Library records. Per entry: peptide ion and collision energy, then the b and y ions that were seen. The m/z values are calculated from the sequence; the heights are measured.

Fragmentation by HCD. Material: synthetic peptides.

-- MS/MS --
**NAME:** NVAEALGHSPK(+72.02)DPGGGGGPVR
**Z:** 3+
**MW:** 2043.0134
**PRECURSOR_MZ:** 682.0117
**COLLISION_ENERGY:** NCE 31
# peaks
mz=175.119 int=0.15 (y1); mz=186.124 int=1.00 (y3(2+)); mz=214.119 int=0.40 (b2); mz=285.156 int=0.16 (b3); mz=328.677 int=0.01 (y8(2+)); mz=371.240 int=0.03 (y3)
mz=377.204 int=0.23 (y9(2+)); mz=414.198 int=0.07 (b4); mz=428.262 int=0.01 (y4); mz=434.717 int=0.03 (y10(2+)); mz=440.220 int=0.02 (b9(2+)); mz=485.235 int=0.05 (b5)
mz=485.283 int=0.03 (y5); mz=542.305 int=0.05 (y6); mz=583.302 int=0.05 (y12(2+)); mz=598.320 int=0.03 (b6); mz=599.326 int=0.10 (y7); mz=626.818 int=0.02 (y13(2+))
mz=646.318 int=0.03 (b12(2+)); mz=656.347 int=0.14 (y8); mz=695.347 int=0.06 (y14(2+)); mz=723.858 int=0.09 (y15(2+)); mz=753.400 int=0.71 (y9); mz=780.400 int=0.08 (y16(2+))
mz=792.400 int=0.04 (b8); mz=815.918 int=0.09 (y17(2+)); mz=868.427 int=0.08 (y10); mz=879.432 int=0.05 (b9); mz=880.440 int=0.06 (y18(2+)); mz=915.958 int=0.40 (y19(2+))
mz=976.485 int=0.04 (b10); mz=1068.543 int=0.01 (y11); mz=1165.596 int=0.17 (y12); mz=1176.601 int=0.01 (b11); mz=1252.628 int=0.09 (y13); mz=1291.628 int=0.06 (b12)
mz=1446.708 int=0.02 (y15); mz=1559.792 int=0.01 (y16)

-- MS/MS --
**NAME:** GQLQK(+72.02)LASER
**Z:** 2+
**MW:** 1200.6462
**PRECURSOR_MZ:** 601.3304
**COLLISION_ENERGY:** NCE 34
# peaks
mz=175.119 int=0.22 (y1); mz=186.087 int=0.90 (b2); mz=288.161 int=0.01 (y5(2+)); mz=299.171 int=0.21 (b3); mz=304.162 int=0.07 (y2); mz=314.177 int=0.01 (b5(2+))
mz=388.219 int=0.02 (y6(2+)); mz=391.194 int=0.34 (y3); mz=427.230 int=0.03 (b4); mz=452.248 int=0.05 (y7(2+)); mz=462.231 int=0.59 (y4); mz=508.790 int=0.03 (y8(2+))
mz=514.275 int=0.01 (b9(2+)); mz=575.315 int=0.79 (y5); mz=627.346 int=0.04 (b5); mz=740.430 int=0.01 (b6); mz=775.431 int=1.00 (y6); mz=903.489 int=0.91 (y7)
mz=1016.573 int=0.78 (y8); mz=1027.542 int=0.02 (b9)

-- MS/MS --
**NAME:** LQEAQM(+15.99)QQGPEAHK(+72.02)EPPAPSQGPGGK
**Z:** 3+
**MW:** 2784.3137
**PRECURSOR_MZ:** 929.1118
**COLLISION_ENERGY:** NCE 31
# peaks
mz=147.113 int=0.07 (y1); mz=204.134 int=0.11 (y2); mz=242.150 int=0.67 (b2); mz=272.148 int=0.03 (y6(2+)); mz=358.208 int=0.21 (y4); mz=364.190 int=0.02 (y8(2+))
mz=371.193 int=0.17 (b3); mz=415.230 int=0.24 (y5); mz=442.230 int=0.08 (b4); mz=448.235 int=0.20 (y10(2+)); mz=496.762 int=0.26 (y11(2+)); mz=570.288 int=0.11 (b5)
mz=630.321 int=0.03 (y7); mz=717.324 int=0.07 (b6); mz=727.373 int=0.57 (y8); mz=729.870 int=0.03 (y14(2+)); mz=878.437 int=0.09 (y17(2+)); mz=895.463 int=0.35 (y10)
mz=906.947 int=0.11 (y18(2+)); mz=973.441 int=0.05 (b8); mz=992.516 int=1.00 (y11); mz=1030.462 int=0.12 (b9); mz=1035.006 int=0.03 (y20(2+)); mz=1121.559 int=0.16 (y12)
mz=1172.553 int=0.02 (y22(2+)); mz=1208.072 int=0.06 (y23(2+)); mz=1272.593 int=0.06 (y24(2+))

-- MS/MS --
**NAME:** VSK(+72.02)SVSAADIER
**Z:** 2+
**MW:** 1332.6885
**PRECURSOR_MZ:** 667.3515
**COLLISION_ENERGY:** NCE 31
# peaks
mz=175.119 int=0.63 (y1); mz=187.108 int=0.17 (b2); mz=304.162 int=0.09 (y2); mz=337.677 int=0.01 (y6(2+)); mz=366.200 int=0.04 (b7(2+)); mz=387.224 int=0.06 (b3)
mz=401.719 int=0.02 (b8(2+)); mz=417.246 int=0.10 (y3); mz=474.243 int=0.23 (y9(2+)); mz=474.256 int=0.23 (b4); mz=532.273 int=0.05 (y4); mz=573.324 int=0.01 (b5)
mz=574.301 int=0.09 (y10(2+)); mz=603.310 int=0.28 (y5); mz=617.817 int=0.02 (y11(2+)); mz=660.356 int=0.01 (b6); mz=674.347 int=0.26 (y6); mz=731.393 int=0.06 (b7)
mz=761.379 int=0.86 (y7); mz=802.430 int=0.03 (b8); mz=860.447 int=0.28 (y8); mz=917.457 int=0.07 (b9); mz=947.479 int=1.00 (y9); mz=1147.595 int=0.07 (y10)
mz=1234.627 int=0.04 (y11)

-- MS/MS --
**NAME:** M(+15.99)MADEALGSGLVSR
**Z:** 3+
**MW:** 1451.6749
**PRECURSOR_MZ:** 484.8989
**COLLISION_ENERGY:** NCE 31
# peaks
mz=175.119 int=0.65 (y1); mz=237.655 int=0.07 (y4(2+)); mz=262.151 int=0.19 (y2); mz=279.083 int=0.16 (b2); mz=350.120 int=0.14 (b3); mz=361.219 int=0.40 (y3)
mz=465.147 int=0.11 (b4); mz=474.303 int=0.22 (y4); mz=531.325 int=0.46 (y5); mz=552.288 int=0.08 (y11(2+)); mz=594.190 int=0.08 (b5); mz=618.357 int=0.14 (y6)
mz=665.227 int=0.47 (b6); mz=675.378 int=1.00 (y7); mz=788.462 int=0.04 (y8); mz=835.332 int=0.01 (b8); mz=979.386 int=0.08 (b10)

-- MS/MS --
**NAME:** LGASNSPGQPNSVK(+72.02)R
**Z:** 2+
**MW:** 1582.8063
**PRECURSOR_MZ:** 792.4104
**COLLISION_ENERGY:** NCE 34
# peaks
mz=171.113 int=0.11 (b2); mz=175.119 int=0.17 (y1); mz=242.150 int=0.07 (b3); mz=329.182 int=0.09 (b4); mz=375.235 int=0.05 (y2); mz=527.786 int=0.09 (y9(2+))
mz=530.257 int=0.05 (b6); mz=561.336 int=0.04 (y4); mz=571.302 int=0.02 (y10(2+)); mz=772.431 int=0.66 (y6); mz=812.390 int=0.03 (b9); mz=900.490 int=0.05 (y7)
mz=957.511 int=0.11 (y8); mz=1054.564 int=1.00 (y9); mz=1141.596 int=0.24 (y10); mz=1255.639 int=0.12 (y11); mz=1342.671 int=0.04 (y12)

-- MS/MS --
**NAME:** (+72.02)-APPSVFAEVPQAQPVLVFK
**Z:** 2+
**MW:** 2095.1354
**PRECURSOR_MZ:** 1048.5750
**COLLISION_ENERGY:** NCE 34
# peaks
mz=144.066 int=0.03 (b1); mz=147.113 int=0.28 (y1); mz=241.118 int=0.67 (b2); mz=294.181 int=0.56 (y2); mz=338.171 int=0.23 (b3); mz=393.250 int=0.33 (y3)
mz=506.334 int=0.24 (y4); mz=524.271 int=0.35 (b5); mz=671.340 int=0.26 (b6); mz=702.455 int=1.00 (y6); mz=742.377 int=0.14 (b7); mz=871.420 int=0.05 (b8)
mz=901.551 int=0.11 (y8); mz=1126.662 int=0.90 (y10); mz=1225.730 int=0.13 (y11); mz=1354.773 int=0.07 (y12); mz=1425.810 int=0.07 (y13); mz=1572.878 int=0.08 (y14)